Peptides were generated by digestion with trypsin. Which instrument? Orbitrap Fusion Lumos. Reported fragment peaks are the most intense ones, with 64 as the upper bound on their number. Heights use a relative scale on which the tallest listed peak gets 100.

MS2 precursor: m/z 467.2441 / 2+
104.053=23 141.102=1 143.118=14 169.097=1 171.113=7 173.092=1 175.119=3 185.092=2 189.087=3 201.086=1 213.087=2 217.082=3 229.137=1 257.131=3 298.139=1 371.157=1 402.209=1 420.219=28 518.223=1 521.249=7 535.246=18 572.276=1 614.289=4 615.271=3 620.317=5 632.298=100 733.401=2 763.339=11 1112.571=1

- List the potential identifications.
  1) EALVSQMR: very strong

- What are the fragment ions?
  104.053 is M immonium, 173.092 is a2+, 175.119 is y1+, 201.086 is b2+, 521.249 is y4+, 620.317 is y5+, 733.401 is y6+

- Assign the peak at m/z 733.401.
  m/z 733.401 represents y6+, namely the last 6 residues (LVSQMR), charge 1+.

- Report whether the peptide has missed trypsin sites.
  The peptide contains none.

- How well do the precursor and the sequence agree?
  The calculated value is m/z 467.2448, and the resulting error is -1.4 ppm.

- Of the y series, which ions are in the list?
  y1, y4, y5 and y6.